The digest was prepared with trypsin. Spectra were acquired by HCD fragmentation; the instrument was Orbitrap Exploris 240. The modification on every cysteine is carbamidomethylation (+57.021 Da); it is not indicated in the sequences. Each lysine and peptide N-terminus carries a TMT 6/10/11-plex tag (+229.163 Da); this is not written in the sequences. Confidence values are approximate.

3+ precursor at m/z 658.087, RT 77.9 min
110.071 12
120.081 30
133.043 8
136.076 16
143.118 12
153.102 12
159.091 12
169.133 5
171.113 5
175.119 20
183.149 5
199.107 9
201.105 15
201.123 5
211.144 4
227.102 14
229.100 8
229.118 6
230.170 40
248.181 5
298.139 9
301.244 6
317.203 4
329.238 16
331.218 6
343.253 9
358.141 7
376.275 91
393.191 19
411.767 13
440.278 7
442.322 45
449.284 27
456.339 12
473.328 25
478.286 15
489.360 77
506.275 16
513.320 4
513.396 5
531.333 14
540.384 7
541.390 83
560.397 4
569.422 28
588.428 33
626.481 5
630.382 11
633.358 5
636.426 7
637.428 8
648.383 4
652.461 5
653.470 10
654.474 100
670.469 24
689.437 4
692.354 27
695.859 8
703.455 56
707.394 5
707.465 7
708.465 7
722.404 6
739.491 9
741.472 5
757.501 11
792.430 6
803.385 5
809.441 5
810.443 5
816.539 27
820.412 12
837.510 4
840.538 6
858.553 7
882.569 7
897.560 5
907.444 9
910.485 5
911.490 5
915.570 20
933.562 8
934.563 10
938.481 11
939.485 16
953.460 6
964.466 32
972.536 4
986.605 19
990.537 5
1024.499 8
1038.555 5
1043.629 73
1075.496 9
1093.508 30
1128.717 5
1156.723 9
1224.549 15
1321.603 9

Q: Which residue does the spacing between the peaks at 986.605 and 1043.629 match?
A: The gap equals 57.024 and corresponds to glycine (G), which has a residue mass of 57.021.

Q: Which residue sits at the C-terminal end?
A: The residue is lysine (K).

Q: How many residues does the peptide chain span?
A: Peptide length = 15 residues.

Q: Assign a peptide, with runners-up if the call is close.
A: LLLTSTGAGIIDVIK
Estimated confidence: 0.99

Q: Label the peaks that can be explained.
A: 230.170 tag ion, 343.253 b1, 376.275 y1, 456.339 b2, 489.360 y2, 569.422 b3, 588.428 y3, 652.461 b4-H2O, 670.469 b4, 703.455 y4, 739.491 b5-H2O, 757.501 b5, 816.539 y5, 840.538 b6-H2O, 858.553 b6, 897.560 b7-H2O, 915.570 b7, 986.605 b8, 1043.629 b9, 1128.717 a10, 1156.723 b10
Another precursor seems to contribute: VLVLPMEGSQWLSMR, 3+, precursor 659.03. Ions: 175.119 y1, 393.191 y3, 442.322 b2, 506.275 y4, 541.390 b3, 654.474 b4, 692.354 y5, 820.412 y6, 882.569 b6, 907.444 y7, 964.466 y8, 1093.508 y9, 1224.549 y10, 1321.603 y11